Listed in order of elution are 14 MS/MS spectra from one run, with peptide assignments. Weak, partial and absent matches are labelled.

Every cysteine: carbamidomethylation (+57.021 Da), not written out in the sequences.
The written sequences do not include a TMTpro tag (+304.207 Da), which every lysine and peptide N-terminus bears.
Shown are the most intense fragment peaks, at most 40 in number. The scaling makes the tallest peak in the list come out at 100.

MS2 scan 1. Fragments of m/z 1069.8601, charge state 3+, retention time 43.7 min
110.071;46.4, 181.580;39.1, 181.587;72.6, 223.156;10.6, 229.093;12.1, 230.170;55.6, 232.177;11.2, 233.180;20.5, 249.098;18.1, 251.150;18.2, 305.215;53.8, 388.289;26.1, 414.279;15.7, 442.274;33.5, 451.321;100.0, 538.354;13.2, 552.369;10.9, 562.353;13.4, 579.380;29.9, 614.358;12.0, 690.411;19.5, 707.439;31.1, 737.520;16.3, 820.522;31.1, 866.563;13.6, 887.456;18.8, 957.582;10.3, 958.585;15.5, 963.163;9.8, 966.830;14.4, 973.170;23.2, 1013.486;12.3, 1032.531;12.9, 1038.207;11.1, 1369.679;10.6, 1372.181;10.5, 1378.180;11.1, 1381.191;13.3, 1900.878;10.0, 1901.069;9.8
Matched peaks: 451.321 y1 +K; 579.380 y2 +Q; 707.439 y3 +Q; 820.522 y4 +L; 957.582 y5 +H; 737.520 b1 +K; 866.563 b2 +E; 562.353 y2-NH3; 690.411 y3-NH3; 110.071 immonium H; 305.215 whole tag
Rank 1: KETT[+79.9663]DDEDEQQDQHLQQK
ID confidence: 45%
Also possible: KET[+79.9663]TDDEDEQQDQHLQQK - 40%

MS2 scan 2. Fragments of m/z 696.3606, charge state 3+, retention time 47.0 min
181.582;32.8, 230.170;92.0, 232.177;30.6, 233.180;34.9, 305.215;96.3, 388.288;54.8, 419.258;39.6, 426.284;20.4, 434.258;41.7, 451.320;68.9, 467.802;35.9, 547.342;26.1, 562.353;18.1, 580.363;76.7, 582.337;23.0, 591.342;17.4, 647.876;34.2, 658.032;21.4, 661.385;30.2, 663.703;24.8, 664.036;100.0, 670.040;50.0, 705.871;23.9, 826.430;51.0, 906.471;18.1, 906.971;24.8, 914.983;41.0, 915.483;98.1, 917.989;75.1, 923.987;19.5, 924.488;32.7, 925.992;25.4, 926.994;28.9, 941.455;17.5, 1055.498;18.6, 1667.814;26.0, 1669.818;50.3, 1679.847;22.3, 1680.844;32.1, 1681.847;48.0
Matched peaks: 451.320 y1 +K; 580.363 y2 +E; 826.430 y4 +MD; 941.455 y5 +D; 1055.498 y6 +N; 419.258 b1 +N; 426.284 b2 2+ +K; 562.353 y2-H2O; 467.802 b3-H3PO4 2+; 582.337 b5-H3PO4 2+; 663.703 prec-H3PO4 3+; 305.215 whole tag
Rank 1: NKT[+79.9663]NDMDEK
ID confidence: 99%
Also possible: none close

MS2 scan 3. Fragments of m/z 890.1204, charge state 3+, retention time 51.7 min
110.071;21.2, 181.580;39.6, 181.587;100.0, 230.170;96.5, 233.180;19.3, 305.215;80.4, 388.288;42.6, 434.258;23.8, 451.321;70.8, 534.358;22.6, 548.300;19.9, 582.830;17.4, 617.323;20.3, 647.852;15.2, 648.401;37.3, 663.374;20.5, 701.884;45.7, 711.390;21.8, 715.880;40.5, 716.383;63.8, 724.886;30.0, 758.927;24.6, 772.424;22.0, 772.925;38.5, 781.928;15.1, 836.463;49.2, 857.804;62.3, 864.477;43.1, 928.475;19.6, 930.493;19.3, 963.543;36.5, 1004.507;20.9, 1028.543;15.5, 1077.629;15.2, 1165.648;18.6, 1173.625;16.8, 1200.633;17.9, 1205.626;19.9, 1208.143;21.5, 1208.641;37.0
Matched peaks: 451.321 y1 +K; 928.475 y5; 434.258 b1 +E; 548.300 b2 +N; 534.358 y2-CH4SO; 648.401 y3-CH4SO; 864.477 y5-CH4SO; 963.543 y6-CH4SO; 617.323 b3-H3PO4; 582.830 b5-H3PO4 2+; 715.880 b7-H3PO4 2+; 772.424 b8-H3PO4 2+; 110.071 immonium H; 305.215 whole tag; 716.383 b7-H3PO4 2+ iso1; 772.925 b8-H3PO4 2+ iso1
Rank 1: ENS[+79.9663]KDEHIVTDNM[+15.9949]K
ID confidence: 99%
Also possible: none close

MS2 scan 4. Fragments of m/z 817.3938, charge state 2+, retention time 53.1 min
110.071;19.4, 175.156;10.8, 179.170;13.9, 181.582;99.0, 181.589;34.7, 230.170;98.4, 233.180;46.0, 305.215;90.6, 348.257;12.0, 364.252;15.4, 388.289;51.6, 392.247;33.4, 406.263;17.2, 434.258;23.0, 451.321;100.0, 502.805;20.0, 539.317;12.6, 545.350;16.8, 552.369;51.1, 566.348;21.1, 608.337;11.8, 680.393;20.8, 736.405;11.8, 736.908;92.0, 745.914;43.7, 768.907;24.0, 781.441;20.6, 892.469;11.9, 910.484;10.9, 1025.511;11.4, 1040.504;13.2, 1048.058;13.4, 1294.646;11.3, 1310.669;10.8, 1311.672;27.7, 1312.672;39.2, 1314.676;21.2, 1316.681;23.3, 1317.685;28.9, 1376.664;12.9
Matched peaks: 451.321 y1 +K; 566.348 y2 +D; 680.393 y3 +N; 781.441 y4 +T; 392.247 b1 +S; 539.317 b2 +F; 608.337 b3-H3PO4; 364.252 a1; 305.215 whole tag
Rank 1: SFS[+79.9663]M[+15.9949]TNDK
ID confidence: 98%
Also possible: none close

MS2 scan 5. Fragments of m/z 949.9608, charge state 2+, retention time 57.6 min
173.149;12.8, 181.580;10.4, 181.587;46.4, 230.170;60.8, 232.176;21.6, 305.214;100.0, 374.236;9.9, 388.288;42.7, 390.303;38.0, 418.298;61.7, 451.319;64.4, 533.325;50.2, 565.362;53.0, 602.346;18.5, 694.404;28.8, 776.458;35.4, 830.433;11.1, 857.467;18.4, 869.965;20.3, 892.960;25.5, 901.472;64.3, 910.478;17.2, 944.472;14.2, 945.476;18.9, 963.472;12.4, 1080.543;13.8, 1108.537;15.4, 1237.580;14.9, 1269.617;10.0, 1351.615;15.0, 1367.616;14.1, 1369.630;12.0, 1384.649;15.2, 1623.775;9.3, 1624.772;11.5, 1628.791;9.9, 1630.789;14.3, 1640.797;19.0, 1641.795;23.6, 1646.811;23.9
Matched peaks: 451.319 y1 +K; 565.362 y2 +N; 694.404 y3 +E; 857.467 y4 +Y; 418.298 b1 +I; 533.325 b2 +D; 602.346 b3-H3PO4; 830.433 b5-H3PO4; 944.472 b6-H3PO4; 390.303 a1; 305.214 whole tag
Rank 1: IDS[+79.9663]NNNYENK
ID confidence: 99%
Also possible: none close

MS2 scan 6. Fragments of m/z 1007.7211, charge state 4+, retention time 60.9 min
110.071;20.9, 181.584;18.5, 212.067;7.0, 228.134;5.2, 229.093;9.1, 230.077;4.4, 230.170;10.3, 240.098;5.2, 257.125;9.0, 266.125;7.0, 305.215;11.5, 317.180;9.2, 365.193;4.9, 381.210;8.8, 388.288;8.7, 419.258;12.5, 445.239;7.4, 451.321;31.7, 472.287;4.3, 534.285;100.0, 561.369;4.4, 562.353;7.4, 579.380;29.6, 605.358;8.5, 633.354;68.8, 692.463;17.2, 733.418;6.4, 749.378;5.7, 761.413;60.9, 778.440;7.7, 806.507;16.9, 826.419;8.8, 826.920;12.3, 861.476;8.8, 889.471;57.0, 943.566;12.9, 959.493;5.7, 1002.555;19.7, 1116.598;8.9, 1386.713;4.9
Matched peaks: 451.321 y1 +K; 579.380 y2 +Q; 692.463 y3 +I; 806.507 y4 +N; 943.566 y5 +H; 472.287 y5 2+; 419.258 b1 +N; 534.285 b2 +D; 633.354 b3 +V; 761.413 b4 +Q; 889.471 b5 +Q; 1002.555 b6 +I; 1116.598 b7 +N; 561.369 y2-H2O; 562.353 y2-NH3; 1386.713 y9-H3PO4; 826.419 y11-H3PO4 2+; 605.358 a3; 733.418 a4; 861.476 a5; 228.134 int VQ; 229.093 int NN; 230.077 int ND; 257.125 int QQ; 266.125 int HQ; 365.193 int VHQ; 110.071 immonium H; 305.215 whole tag; 826.920 y11-H3PO4 2+ iso1
Rank 1: NDVQQINNSQNNNDNYVHQMT[+79.9663]NDHNIQK
ID confidence: 95%
Also possible: none close

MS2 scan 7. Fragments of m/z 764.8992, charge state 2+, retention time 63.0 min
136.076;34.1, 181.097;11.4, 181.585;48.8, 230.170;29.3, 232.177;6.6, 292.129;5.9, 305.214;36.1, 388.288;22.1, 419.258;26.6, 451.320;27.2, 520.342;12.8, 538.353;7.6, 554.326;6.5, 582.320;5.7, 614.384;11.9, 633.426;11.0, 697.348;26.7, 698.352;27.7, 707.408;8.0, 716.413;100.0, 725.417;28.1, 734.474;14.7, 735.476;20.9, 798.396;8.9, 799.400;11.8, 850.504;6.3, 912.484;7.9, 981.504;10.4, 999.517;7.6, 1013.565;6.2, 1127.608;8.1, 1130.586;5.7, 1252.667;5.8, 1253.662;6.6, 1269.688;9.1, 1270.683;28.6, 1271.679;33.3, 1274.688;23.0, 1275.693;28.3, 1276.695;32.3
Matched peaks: 451.320 y1 +K; 419.258 b1 +N; 582.320 b2 +Y; 697.348 b3 +D; 798.396 b4 +T; 520.342 y2-H3PO4; 633.426 y3-H3PO4; 734.474 y4-H3PO4; 554.326 a2; 136.076 immonium Y; 305.214 whole tag
Rank 1: NYDTLS[+79.9663]K
ID confidence: 98%
Also possible: none close

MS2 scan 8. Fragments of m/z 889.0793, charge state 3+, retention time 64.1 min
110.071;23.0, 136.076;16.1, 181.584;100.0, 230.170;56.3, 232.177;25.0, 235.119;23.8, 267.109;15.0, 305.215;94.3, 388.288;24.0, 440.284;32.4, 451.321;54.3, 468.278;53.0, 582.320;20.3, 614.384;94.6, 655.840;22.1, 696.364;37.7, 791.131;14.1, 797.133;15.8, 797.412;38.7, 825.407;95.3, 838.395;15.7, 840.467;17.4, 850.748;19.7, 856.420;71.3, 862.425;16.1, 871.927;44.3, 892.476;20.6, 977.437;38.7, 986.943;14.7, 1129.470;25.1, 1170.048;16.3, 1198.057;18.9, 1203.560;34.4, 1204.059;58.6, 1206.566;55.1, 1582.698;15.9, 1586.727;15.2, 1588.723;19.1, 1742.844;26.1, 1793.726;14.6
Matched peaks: 451.321 y1 +K; 614.384 y2 +Y; 892.476 y4 +YD; 655.840 y7 2+ +FRD; 468.278 b1 +Y; 582.320 b2 +N; 696.364 b3 +N; 825.407 b4 +E; 1742.844 y11-H3PO4; 871.927 y11-H3PO4 2+; 838.395 b11-H3PO4 2+; 977.437 b13-H3PO4 2+; 440.284 a1; 797.412 a4; 856.420 prec-H3PO4 3+; 235.119 int PH; 267.109 int HE; 110.071 immonium H; 136.076 immonium Y; 305.215 whole tag
Rank 1: YNNEPHES[+79.9663]FRDYDYK
ID confidence: 99%
Also possible: none close

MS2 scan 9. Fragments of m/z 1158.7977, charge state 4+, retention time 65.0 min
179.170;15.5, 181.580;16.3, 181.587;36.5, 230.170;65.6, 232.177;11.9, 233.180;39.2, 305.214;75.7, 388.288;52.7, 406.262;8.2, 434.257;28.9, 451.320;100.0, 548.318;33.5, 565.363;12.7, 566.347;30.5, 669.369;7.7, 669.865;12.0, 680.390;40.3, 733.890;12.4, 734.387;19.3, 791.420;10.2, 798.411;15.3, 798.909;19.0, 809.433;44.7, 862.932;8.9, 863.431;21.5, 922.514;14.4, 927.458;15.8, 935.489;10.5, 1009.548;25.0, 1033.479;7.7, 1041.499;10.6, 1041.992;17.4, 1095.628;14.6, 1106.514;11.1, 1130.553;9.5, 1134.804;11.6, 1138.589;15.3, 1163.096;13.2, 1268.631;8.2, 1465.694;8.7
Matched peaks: 451.320 y1 +K; 566.347 y2 +D; 680.390 y3 +N; 809.433 y4 +E; 922.514 y5 +I; 1009.548 y6 +S; 1138.589 y7 +E; 434.257 b1 +E; 1095.628 b4 +KND; 548.318 b4 2+; 669.369 b6 2+ +QN; 733.890 b7 2+ +E; 798.411 b8 2+ +E; 862.932 b9 2+ +E; 1041.499 b12 2+ +QND; 791.420 y4-H2O; 1465.694 y10-H3PO4; 406.262 a1; 305.214 whole tag; 669.865 b6 2+ iso1; 734.387 b7 2+ iso1; 798.909 b8 2+ iso1; 1041.992 b12 2+ iso1
Rank 1: EKNDQNEEEQNDEPTNKNS[+79.9663]EEESIENDK
ID confidence: 80%
Also possible: EKNDQNEEEQNDEPT[+79.9663]NKNSEEESIENDK - 15%

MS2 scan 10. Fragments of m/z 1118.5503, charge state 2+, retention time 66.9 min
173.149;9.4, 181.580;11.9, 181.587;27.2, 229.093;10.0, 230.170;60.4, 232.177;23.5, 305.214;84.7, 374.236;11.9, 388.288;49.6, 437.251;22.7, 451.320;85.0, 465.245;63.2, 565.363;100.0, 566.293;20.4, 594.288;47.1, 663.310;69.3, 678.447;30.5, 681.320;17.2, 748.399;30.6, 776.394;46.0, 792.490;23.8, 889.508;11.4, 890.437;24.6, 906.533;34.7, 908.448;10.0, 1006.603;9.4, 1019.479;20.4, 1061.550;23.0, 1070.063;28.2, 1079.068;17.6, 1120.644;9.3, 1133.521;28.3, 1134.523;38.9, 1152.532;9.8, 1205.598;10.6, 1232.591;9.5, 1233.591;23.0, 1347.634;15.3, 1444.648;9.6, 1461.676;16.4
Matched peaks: 451.320 y1 +K; 565.363 y2 +N; 678.447 y3 +I; 792.490 y4 +N; 906.533 y5 +N; 465.245 b1 +C; 594.288 b2 +E; 889.508 y5-NH3; 663.310 b3-H3PO4; 776.394 b4-H3PO4; 890.437 b5-H3PO4; 1019.479 b6-H3PO4; 1133.521 b7-H3PO4; 1232.591 b8-H3PO4; 437.251 a1; 566.293 a2; 229.093 int NN; 305.214 whole tag; 1134.523 b7-H3PO4 iso1
Rank 1: CES[+79.9663]INENVNNINK
ID confidence: 99%
Also possible: none close

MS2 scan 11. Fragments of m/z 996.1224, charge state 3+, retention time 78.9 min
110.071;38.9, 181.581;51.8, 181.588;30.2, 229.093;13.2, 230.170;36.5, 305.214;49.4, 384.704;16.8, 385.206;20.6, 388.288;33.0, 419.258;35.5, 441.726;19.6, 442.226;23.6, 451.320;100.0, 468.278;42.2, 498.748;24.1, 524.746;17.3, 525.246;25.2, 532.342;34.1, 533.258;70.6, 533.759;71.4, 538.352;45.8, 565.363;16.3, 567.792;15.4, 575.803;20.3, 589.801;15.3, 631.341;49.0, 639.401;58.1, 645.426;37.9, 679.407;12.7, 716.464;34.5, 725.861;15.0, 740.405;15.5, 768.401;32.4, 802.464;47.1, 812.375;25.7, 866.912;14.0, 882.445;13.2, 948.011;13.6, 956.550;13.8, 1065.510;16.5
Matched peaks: 451.320 y1 +K; 538.352 y2 +S; 639.401 y3 +T; 802.464 y4 +Y; 468.278 b1 +Y; 631.341 b2 +Y; 768.401 b3 +H; 384.704 b3 2+; 882.445 b4 +N; 441.726 b4 2+; 498.748 b5 2+ +N; 1065.510 b6-H3PO4; 533.258 b6-H3PO4 2+; 589.801 b7-H3PO4 2+; 740.405 a3; 229.093 int NN; 385.206 int IVGD; 110.071 immonium H; 305.214 whole tag; 533.759 b6-H3PO4 2+ iso1
Rank 1: YYHNNS[+79.9663]IVGDQENS[+79.9663]VYTSK
ID confidence: 99%
Also possible: none close

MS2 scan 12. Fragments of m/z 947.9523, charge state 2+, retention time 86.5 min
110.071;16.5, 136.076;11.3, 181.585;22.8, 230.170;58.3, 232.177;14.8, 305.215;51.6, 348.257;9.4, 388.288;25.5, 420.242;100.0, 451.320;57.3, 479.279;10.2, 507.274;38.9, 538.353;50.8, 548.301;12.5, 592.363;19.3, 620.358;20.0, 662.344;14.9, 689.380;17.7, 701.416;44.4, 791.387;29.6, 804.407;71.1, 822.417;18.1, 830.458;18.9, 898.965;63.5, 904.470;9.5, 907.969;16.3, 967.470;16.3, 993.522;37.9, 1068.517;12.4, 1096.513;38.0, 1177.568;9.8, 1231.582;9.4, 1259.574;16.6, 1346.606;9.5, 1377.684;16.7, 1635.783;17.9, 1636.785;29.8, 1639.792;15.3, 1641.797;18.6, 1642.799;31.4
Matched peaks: 451.320 y1 +K; 538.353 y2 +S; 701.416 y3 +Y; 830.458 y4 +E; 993.522 y5 +Y; 420.242 b1 +D; 507.274 b2 +S; 620.358 b3 +L; 1177.568 y7-H3PO4; 1377.684 y9-H3PO4; 689.380 b4-H3PO4; 804.407 b5-H3PO4; 967.470 b6-H3PO4; 1096.513 b7-H3PO4; 1259.574 b8-H3PO4; 1346.606 b9-H3PO4; 479.279 a2; 592.363 a3; 898.965 prec-H3PO4 2+; 136.076 immonium Y; 305.215 whole tag
Rank 1: DSLS[+79.9663]DYEYSK
ID confidence: 99%
Also possible: none close

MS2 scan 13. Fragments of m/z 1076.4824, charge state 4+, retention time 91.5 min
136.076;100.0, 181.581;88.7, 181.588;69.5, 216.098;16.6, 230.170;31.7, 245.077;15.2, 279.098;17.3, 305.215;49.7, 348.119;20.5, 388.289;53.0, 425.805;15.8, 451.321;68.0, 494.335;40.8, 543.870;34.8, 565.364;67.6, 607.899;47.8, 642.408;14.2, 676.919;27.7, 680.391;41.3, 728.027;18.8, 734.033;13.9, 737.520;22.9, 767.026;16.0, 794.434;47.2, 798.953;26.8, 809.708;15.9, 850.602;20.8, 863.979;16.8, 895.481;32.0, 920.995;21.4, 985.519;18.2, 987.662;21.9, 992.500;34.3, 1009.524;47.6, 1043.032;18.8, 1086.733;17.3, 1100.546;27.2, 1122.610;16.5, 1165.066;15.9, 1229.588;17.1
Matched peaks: 451.321 y1 +K; 565.364 y2 +N; 680.391 y3 +D; 794.434 y4 +N; 895.481 y5 +T; 1009.524 y6 +N; 1122.610 y7 +I; 737.520 b1 +K; 850.602 b2 +I; 425.805 b2 2+; 987.662 b3 +H; 494.335 b3 2+; 1086.733 b4 +V; 543.870 b4 2+; 607.899 b5 2+ +Q; 992.500 y6-NH3; 642.408 b6-H3PO4 2+; 216.098 int NT; 245.077 int ED; 279.098 int YD; 136.076 immonium Y; 305.215 whole tag
Rank 1: KIHVQS[+79.9663]S[+79.9663]EDENEDDEEYDSYINTNDNK
ID confidence: 35%
Also possible: KIHVQS[+79.9663]SEDENEDDEEYDS[+79.9663]YINTNDNK - 25%; KIHVQS[+79.9663]SEDENEDDEEY[+79.9663]DSYINTNDNK - 10%; KIHVQS[+79.9663]SEDENEDDEEYDSY[+79.9663]INTNDNK - 10%; something unlisted - 20%

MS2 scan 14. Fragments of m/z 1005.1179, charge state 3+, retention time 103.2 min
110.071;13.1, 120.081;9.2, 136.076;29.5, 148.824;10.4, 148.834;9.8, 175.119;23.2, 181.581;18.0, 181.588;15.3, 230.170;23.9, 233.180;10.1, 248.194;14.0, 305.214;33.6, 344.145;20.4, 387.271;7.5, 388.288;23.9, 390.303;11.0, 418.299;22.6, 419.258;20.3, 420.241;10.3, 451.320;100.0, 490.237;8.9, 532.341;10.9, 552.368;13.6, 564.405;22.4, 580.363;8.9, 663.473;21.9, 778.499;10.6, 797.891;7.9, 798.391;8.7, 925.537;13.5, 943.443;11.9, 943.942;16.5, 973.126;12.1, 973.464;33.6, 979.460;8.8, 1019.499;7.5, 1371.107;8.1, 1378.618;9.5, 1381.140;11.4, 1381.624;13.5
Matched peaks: 175.119 y1 +R; 490.237 y4 +NSN; 418.299 b1 +I; 1371.107 b21-H3PO4 2+; 390.303 a1; 120.081 immonium F; 136.076 immonium Y; 305.214 whole tag
Rank 1: IGES[+79.9663]ENDYEGEREFLELENSNR
ID confidence: 45%
Also possible: IGESENDY[+79.9663]EGEREFLELENSNR - 10%; something unlisted - 45%

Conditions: Source species: Plasmodium falciparum 3D7. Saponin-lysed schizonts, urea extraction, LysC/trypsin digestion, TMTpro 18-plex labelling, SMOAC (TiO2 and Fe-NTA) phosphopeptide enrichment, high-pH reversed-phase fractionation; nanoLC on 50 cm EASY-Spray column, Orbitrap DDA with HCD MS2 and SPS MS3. Sample conditions: strain: 3D7; material: schizonts; treatment: compound 2 for 2 h then washout for 15 min; extract: phosphopeptides (SMOAC TiO2 and Fe-NTA), high pH reversed-phase fraction; tmt mix: PKG-GFP control, pkg T695A and pkg T695E lines (rapamycin treated), 3 biological x 2 technical replicates; fraction: 4. For digestion, trypsin was used. How were the spectra acquired? On Orbitrap Eclipse, using HCD.